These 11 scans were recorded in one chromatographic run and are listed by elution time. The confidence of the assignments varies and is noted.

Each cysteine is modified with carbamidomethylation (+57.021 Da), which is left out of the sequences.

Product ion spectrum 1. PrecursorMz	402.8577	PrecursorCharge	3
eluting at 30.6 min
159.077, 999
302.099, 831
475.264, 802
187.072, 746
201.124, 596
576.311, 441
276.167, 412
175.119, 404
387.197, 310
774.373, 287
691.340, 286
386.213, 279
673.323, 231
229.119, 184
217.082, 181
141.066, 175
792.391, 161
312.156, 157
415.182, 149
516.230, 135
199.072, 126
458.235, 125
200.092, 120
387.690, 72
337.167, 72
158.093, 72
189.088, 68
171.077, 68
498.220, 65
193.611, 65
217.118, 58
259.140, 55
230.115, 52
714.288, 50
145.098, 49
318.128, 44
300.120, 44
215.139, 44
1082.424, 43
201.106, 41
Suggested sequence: DADLTDTAQTR
Probability correct: 0.99
Modifications: none
Precursor mass error: -0.9 ppm
Measured neutral mass: 1205.551 Da
Annotation:
mz,ion
158.09,y1-NH3
159.08,a2
175.12,y1
187.07,b2
189.09,TD-CO internal
193.61,y3-H2O 2+
199.07,TD-H2O internal
201.12,DL-CO internal
215.14,LT internal
217.08,TD internal
229.12,DL internal
230.12,QT internal
259.14,y2-NH3
276.17,y2
300.12,TDT-H2O internal
302.10,b3
318.13,TDT internal
337.17,y6-H2O 2+
386.21,y3-H2O
387.20,y3-NH3
387.69,y7-H2O 2+
415.18,b4
458.24,y4-NH3
475.26,y4
498.22,b5-H2O
516.23,b5
576.31,y5
673.32,y6-H2O
691.34,y6
774.37,y7-H2O
792.39,y7

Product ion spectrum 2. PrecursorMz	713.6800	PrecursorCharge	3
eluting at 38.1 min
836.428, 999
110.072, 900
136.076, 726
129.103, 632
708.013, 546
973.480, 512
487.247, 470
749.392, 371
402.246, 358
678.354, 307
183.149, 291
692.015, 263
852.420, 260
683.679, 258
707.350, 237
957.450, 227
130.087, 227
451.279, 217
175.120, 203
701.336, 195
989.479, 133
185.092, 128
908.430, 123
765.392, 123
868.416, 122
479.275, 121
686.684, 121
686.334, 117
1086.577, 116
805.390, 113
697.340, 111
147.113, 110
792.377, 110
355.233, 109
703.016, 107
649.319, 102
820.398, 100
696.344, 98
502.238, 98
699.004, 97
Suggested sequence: KNVHMN(deam)DNVLHSAFEVGAR
Probability correct: 0.45
Lower-ranked matches: KNVHMNDN(deam)VLHSAFEVGAR, probability 0.30; KNVHMNDNVLHSAFEVGAR picked at isotope +1, probability 0.10
Measured neutral mass: 2138.018 Da
Annotation for the first candidate:
mz,ion
110.07,imm H
175.12,y1
402.25,y4
451.28,a4
479.28,b4
487.25,y9 2+
678.35,y6
708.01,p-NH3 3+
749.39,y7
836.43,y8
973.48,y9
1086.58,y10

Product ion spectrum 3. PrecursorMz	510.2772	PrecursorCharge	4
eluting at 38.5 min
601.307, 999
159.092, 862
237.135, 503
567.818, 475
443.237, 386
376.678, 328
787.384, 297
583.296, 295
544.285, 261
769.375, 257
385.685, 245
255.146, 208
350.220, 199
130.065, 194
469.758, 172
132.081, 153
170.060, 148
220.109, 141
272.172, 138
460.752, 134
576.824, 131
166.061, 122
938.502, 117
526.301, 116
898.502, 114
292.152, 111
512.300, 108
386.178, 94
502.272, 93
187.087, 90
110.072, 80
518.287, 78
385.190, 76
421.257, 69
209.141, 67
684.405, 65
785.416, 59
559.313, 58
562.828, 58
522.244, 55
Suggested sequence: VHLAKSSGSALTVWGTGNPR
Probability correct: 0.99
Modifications: none
Precursor mass error: +2.0 ppm
Measured neutral mass: 2037.080 Da
Annotation:
mz,ion
110.07,imm H
159.09,imm W
209.14,a2
237.14,b2
255.15,y2-NH3
272.17,y2
292.15,y6-H2O 2+
350.22,b3
385.19,y7-H2O 2+
385.69,y7-NH3 2+
421.26,b4
443.24,y4
460.75,b10-H2O 2+
469.76,b10 2+
526.30,b11 2+
544.29,y5
567.82,b12-H2O 2+
576.82,b12 2+
583.30,y6-H2O
601.31,y6
769.38,y7-H2O
787.38,y7
938.50,b10

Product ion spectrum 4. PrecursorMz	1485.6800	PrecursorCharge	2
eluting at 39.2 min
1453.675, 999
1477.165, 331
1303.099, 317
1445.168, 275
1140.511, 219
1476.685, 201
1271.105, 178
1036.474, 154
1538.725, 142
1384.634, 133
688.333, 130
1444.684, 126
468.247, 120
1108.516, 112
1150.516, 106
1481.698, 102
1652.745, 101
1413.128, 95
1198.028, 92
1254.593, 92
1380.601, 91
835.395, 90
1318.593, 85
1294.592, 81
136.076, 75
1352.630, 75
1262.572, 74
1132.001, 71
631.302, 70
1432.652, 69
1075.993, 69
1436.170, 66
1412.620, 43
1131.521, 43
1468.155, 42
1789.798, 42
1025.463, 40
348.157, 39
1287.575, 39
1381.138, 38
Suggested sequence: TTYPIDETM(ox)IHNGPPHNSNFGYSYAK
Probability correct: 0.99
Modifications: oxidation on M9
Precursor mass error: +5.5 ppm
Measured neutral mass: 2969.345 Da
Annotation:
mz,ion
136.08,imm Y
348.16,b3-H2O
468.25,y4
631.30,y5
688.33,y6
835.40,y7
1025.46,y18 2+
1036.47,y9
1075.99,y19 2+
1108.52,y20-CH4SO 2+
1131.52,y20-H2O 2+
1132.00,y20-NH3 2+
1140.51,y20 2+
1150.52,y10
1198.03,y21 2+
1254.59,b11-CH4SO
1287.58,y11
1294.59,y23-NH3 2+
1303.10,y23 2+
1318.59,b11
1384.63,y12
1412.62,b25 2+
1413.13,b25 2+ M+1
1432.65,b12
1453.68,p-CH4SO 2+
1476.69,p-H2O 2+
1477.17,p-NH3 2+
1481.70,y13
1538.73,y14
1652.75,y15
1789.80,y16

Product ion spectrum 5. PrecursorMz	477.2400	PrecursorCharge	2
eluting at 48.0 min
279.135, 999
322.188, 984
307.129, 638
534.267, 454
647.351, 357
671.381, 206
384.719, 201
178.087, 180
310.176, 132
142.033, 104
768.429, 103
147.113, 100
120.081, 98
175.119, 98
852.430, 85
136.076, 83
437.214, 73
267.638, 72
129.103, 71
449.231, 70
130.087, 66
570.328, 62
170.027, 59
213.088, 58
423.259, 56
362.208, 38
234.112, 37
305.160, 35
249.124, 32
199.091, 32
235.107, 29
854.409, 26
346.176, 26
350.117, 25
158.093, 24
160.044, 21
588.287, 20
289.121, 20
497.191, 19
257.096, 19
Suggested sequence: (ac)-TYLPDFR
Probability correct: 0.99
Modifications: acetylation on the N-terminus
Precursor mass error: +0.0 ppm
Measured neutral mass: 952.465 Da
Annotation:
mz,ion
120.08,imm F
136.08,imm Y
158.09,y1-NH3
175.12,y1
213.09,PD internal
267.64,y4 2+
279.14,a2
289.12,b2-H2O
305.16,y2-NH3
307.13,b2
322.19,y2
437.21,y3
534.27,y4
647.35,y5

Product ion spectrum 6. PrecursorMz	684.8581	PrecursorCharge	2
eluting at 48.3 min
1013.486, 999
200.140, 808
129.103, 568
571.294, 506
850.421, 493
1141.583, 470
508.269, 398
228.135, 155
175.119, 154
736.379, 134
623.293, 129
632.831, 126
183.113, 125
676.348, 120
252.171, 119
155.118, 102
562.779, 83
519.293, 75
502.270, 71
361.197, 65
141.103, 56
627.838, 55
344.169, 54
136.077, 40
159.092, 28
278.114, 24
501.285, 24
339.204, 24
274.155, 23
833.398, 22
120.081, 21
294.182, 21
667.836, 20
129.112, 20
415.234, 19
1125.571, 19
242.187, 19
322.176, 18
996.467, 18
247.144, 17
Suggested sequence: NIKYNLDFWR
Probability correct: 0.99
Modifications: none
Precursor mass error: +2.2 ppm
Measured neutral mass: 1367.702 Da
Annotation:
mz,ion
120.08,imm F
129.11,imm R
136.08,imm Y
159.09,imm W
175.12,y1
200.14,a2
228.14,b2
242.19,IK internal
278.11,YN internal
339.20,b3-NH3
344.17,y2-NH3
361.20,y2
501.29,b4-H2O
502.27,b4-NH3
508.27,y3
519.29,b4
562.78,y8-NH3 2+
571.29,y8 2+
623.29,y4
627.84,y9 2+
676.35,p-NH3 2+
736.38,y5
833.40,y6-NH3
850.42,y6
996.47,y7-NH3
1013.49,y7
1141.58,y8

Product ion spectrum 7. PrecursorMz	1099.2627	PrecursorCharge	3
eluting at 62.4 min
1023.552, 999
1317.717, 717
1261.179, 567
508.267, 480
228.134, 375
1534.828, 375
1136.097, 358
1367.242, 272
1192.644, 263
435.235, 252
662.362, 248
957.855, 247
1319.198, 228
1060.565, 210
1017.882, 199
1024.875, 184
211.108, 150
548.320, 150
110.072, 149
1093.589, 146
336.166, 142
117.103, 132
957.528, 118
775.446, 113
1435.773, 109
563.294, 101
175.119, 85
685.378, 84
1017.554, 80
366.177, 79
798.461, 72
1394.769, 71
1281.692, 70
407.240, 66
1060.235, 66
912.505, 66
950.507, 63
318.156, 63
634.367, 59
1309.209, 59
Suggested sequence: VQPTHVIHLAAMVGGLFRNIKYNLDFWR
Probability correct: 0.90
Modifications: none
Precursor mass error: +1.9 ppm
Measured neutral mass: 3294.766 Da
Annotation:
mz,ion
110.07,imm H
175.12,y1
211.11,b2-NH3
228.13,b2
318.16,PTH-H2O internal
336.17,PTH internal
435.24,PTHV internal
508.27,y3
548.32,PTHVI internal
563.29,b5
634.37,a6
662.36,b6
685.38,PTHVIH internal
775.45,b7
912.51,b8
1023.55,y26 3+
1093.59,p-NH3 3+
1136.10,y19 2+
1192.64,y20 2+
1261.18,y21 2+
1309.21,y22-NH3 2+
1317.72,y22 2+
1367.24,y23 2+
1394.77,b25 2+
1435.77,y24 2+
1534.83,y26 2+

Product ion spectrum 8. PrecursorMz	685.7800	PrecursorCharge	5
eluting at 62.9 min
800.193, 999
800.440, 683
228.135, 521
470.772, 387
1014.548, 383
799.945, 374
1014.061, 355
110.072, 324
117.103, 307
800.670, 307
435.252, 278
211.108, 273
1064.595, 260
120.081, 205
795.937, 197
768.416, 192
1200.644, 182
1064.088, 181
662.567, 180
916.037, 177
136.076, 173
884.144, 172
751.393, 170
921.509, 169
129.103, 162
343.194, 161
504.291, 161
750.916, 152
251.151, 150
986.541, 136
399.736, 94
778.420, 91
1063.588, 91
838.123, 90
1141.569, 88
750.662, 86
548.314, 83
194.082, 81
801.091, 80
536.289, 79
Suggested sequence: VQPTHVIHLAAMVGGLFRNIKYNLDFWRK picked at isotope +1
Probability correct: 0.80
Lower-ranked matches: VQPTHVIHLAAMVGGLFRN(deam)IKYNLDFWRK, probability 0.05
Measured neutral mass: 3423.864 Da (M+1 peak)
Annotation for the first candidate:
mz,ion
110.07,imm H
120.08,imm F
129.10,y1-H2O
136.08,imm Y
211.11,b2-NH3
228.14,b2
504.29,b9-H2O 2+
751.39,y5
800.44,y20 3+
838.12,y21 3+
921.51,y23 3+
1014.06,y16 2+
1063.59,y17 2+
1064.09,y17 2+ M+1
1064.60,y17 2+ M+2
1141.57,y8

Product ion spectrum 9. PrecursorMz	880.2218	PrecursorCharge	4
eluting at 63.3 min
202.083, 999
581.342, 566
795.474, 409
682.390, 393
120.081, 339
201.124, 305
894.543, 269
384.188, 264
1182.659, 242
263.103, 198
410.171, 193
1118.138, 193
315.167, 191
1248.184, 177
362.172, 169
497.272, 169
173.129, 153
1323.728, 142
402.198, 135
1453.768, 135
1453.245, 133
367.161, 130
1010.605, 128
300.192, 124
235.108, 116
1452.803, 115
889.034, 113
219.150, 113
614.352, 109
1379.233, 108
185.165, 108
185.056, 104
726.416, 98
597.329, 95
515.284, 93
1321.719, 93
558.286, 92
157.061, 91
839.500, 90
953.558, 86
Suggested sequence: SNISLVFDFMETDLEVIIKDNSLVLTPSHIK
Probability correct: 0.99
Modifications: none
Precursor mass error: +4.4 ppm
Measured neutral mass: 3516.858 Da
Annotation:
mz,ion
120.08,imm F
173.13,IS-CO internal
185.06,b2-NH3
201.12,IS internal
202.08,b2
235.11,FD-CO internal
263.10,FD internal
300.19,SLV internal
315.17,b3
362.17,VFD internal
384.19,b4-H2O
402.20,b4
410.17,FDF internal
497.27,b5-H2O
515.28,b5
581.34,y5
597.33,b6-NH3
614.35,b6
682.39,y6
726.42,y13 2+
795.47,y7
839.50,y15 2+
889.03,y16 2+
894.54,y8
953.56,y17 2+
1118.14,y20 2+
1182.66,y21 2+
1248.18,y22 2+
1321.72,y23 2+
1323.73,y12
1379.23,y24 2+

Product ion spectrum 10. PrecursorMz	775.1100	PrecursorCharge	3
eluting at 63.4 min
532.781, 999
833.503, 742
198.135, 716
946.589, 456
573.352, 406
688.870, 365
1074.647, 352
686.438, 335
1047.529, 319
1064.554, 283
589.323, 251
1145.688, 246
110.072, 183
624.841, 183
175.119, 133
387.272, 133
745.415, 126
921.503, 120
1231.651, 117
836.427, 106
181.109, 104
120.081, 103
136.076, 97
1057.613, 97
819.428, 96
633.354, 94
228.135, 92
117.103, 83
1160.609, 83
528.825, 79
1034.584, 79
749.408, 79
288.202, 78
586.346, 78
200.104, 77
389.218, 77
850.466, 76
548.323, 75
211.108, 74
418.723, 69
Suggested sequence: (ac)-RQFIYSLDLAQLFIWVLR
Probability correct: 0.90
Modifications: acetylation on the N-terminus
Precursor mass error: +8.3 ppm
Measured neutral mass: 2322.308 Da
Annotation:
mz,ion
120.08,imm F
136.08,imm Y
175.12,y1
200.10,AQ internal
288.20,y2
387.27,y3
389.22,QFI internal
573.35,y4
686.44,y5
833.50,y6
946.59,y7
1047.53,b8-H2O
1057.61,y8-NH3
1074.65,y8
1145.69,y9
1160.61,b9-H2O
1231.65,b10-H2O

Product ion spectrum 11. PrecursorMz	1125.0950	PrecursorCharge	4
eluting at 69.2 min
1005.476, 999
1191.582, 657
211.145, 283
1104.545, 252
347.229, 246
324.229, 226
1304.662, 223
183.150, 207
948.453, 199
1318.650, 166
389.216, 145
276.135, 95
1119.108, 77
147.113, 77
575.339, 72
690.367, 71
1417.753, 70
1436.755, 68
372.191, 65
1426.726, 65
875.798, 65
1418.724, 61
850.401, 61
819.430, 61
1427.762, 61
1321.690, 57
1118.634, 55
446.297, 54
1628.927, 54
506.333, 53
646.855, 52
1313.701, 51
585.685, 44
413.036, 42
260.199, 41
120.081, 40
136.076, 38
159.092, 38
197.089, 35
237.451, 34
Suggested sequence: QFIYSLDLAQLFIWVLREYNEVEPIILSVGEEDEVSIK
Probability correct: 0.90
Modifications: none
Precursor mass error: +2.3 ppm
Measured neutral mass: 4496.351 Da
Annotation:
mz,ion
120.08,imm F
136.08,imm Y
147.11,y1
159.09,imm W
183.15,PI-CO internal
211.15,PI internal
260.20,y2
276.14,b2
324.23,PII internal
347.23,y3
372.19,b3-NH3
389.22,b3
446.30,y4
575.34,y5
690.37,y6
850.40,b7-NH3
948.45,y8
1005.48,y9
1104.55,y10
1191.58,y11
1304.66,y12
1321.69,b21 2+
1417.75,y13
1426.73,b23-H2O 2+

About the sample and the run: organism=Homo sapiens. The proteins were cleaved with trypsin. Fragmentation: HCD.